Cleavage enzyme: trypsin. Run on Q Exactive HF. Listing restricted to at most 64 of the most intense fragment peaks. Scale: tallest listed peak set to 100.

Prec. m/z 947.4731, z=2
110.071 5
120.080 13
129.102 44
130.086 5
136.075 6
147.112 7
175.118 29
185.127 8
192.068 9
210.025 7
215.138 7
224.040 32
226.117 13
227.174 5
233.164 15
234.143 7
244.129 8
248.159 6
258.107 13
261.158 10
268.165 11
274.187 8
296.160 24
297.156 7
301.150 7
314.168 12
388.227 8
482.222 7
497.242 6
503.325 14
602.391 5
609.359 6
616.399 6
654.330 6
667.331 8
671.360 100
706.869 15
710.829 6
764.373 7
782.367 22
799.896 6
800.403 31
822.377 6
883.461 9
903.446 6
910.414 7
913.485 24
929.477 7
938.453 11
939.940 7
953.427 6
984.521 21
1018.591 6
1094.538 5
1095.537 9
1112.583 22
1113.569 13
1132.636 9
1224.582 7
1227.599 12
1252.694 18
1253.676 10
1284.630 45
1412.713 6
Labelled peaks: 175.118 [y1], 274.187 [y2], 388.227 [y3], 671.360 [y5], 800.403 [y6], 913.485 [y7], 984.521 [y8], 1112.583 [y9], 1227.599 [y10], 1284.630 [y11], 1412.713 [y12], 706.869 [y12 2+], 764.373 [y13 2+], 799.896 [y14 2+], 296.160 [b3], 482.222 [b5], 667.331 [b7], 782.367 [b8], 910.414 [b9], 1094.538 [b11], 654.330 [y5-NH3], 1095.537 [y9-NH3], 268.165 [a3], 938.453 [p-H2O 2+], 185.127 [internal-LA], 244.129 [internal-DK], 258.107 [internal-AAD], 301.150 [internal-DKG], 314.168 [internal-ALE]
ID: [Gln->pyro-Glu]-QLAADKGDQALEPWNVR
Certainty: 0.99
Mods: cyclisation to pyroglutamate on the N-terminus | Theoretical neutral mass: 1892.9381 Da | Precursor error: -3.4 ppm | Explained intensity: 59% | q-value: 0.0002 | Neutral mass: 1892.932 Da | Stretches of unproven order: Q1-A3, P13-W14